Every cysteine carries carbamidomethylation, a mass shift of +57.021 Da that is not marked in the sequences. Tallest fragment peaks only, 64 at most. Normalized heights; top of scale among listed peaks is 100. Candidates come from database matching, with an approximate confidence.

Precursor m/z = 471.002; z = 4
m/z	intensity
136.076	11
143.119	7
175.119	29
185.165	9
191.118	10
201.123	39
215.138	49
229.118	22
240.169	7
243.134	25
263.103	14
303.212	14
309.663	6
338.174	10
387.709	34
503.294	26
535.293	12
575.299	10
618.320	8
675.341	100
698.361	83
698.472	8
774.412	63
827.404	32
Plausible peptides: {"FKQVSAAFDIVGDAEKR": 0.90}
Chemical formula: C84H133N23O26 | Monoisotopic mass: 1879.9792 Da | Explained intensity: 60% | Backbone bonds with an ion: 7 of 16 | Source protein: DnaJ-class molecular chaperone (CCNA_02860, A0A0H3CBN0) | Location: 46-62 | Measured neutral mass: 1879.979 Da | Order not shown by the fragments: F1-V4, S5-A7, F8-I10, D13-E15
Fragment ions:
136.076	11	unknown
143.119	7	unknown
175.119	29	y1
185.165	9	unknown
191.118	10	unknown
201.123	39	int(DI-CO)
215.138	49	unknown
229.118	22	int(DI)
240.169	7	unknown
243.134	25	unknown
263.103	14	int(FD)
303.212	14	y2
309.663	6	y5(2+)
338.174	10	y6(2+)
387.709	34	y7(2+)
503.294	26	b4
535.293	12	unknown
575.299	10	y10(2+)
618.320	8	y5
675.341	100	y6
698.361	83	unknown
698.472	8	unknown
774.412	63	y7
827.404	32	unknown

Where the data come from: The origin of the sample is Caulobacter vibrioides. Experimental condition: strain: NA1000 derivative; material: cells; extract: anti-FLAG co-immunoprecipitation after formaldehyde crosslinking. The proteins underwent trypsin digestion. Run on Q Exactive Plus, fragmented with HCD.